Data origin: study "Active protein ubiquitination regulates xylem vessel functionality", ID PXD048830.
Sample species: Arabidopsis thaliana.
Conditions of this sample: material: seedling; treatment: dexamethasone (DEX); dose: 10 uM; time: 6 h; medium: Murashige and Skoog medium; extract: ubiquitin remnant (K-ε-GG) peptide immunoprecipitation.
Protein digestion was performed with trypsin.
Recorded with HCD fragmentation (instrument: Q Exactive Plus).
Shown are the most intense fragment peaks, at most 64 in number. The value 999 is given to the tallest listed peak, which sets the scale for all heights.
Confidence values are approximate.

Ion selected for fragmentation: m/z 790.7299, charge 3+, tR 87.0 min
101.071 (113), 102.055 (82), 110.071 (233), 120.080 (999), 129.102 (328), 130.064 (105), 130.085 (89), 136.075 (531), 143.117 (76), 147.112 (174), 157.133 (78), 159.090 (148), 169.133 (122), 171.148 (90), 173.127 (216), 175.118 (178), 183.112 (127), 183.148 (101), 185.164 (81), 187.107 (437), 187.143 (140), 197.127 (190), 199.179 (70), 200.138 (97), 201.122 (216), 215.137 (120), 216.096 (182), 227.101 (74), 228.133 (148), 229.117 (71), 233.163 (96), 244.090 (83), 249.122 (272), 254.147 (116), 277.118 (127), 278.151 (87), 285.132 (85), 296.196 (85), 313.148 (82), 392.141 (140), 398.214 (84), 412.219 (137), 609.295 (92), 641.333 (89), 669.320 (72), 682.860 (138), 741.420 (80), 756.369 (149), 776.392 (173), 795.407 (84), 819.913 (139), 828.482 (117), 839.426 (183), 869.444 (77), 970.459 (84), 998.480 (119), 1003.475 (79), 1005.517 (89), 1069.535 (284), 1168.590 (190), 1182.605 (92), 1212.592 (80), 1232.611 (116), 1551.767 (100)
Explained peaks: 120.080 -> immonium F; 136.075 -> immonium Y; 129.102 -> y(1)-H2O; 249.122 -> a(2); 839.426 -> y(7); 147.112 -> y(1); 776.392 -> y(12)²⁺; 392.141 -> b(3); 819.913 -> y(13)²⁺; 412.219 -> int(NLSP); 277.118 -> b(2); 1551.767 -> y(12); 130.085 -> y(1)-NH3; 278.151 -> y(2); 102.055 -> immonium E; 1212.592 -> y(9); 669.320 -> y(5)
Match: FEDLNLSPELMK(gg)GLYVEMK
Est. probability: 98%
Mods: a diglycine remnant of ubiquitin on K12
Precursor mass error: +1.3 ppm
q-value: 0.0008
Residues whose order the peaks leave open: F1-E2, L4-L6, P8-L10, M11-K12, G13-L14, Y15-E17